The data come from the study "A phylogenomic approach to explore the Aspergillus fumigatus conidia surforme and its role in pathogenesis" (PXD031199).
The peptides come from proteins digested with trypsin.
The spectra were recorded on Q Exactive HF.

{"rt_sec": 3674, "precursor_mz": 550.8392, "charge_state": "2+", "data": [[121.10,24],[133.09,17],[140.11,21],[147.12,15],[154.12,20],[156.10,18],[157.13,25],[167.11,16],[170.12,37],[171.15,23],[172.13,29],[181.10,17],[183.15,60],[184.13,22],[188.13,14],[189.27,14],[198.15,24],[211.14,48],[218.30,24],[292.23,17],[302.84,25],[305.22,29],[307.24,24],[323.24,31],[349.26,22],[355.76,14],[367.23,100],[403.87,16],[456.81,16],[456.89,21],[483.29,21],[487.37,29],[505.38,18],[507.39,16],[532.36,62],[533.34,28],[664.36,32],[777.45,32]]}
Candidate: LPLLGLFAEK, fair
Observed mass: 1099.664 Da
Peak labels: y1 (147.12), y6 (664.36), y7 (777.45), b2 (211.14), a2 (183.15)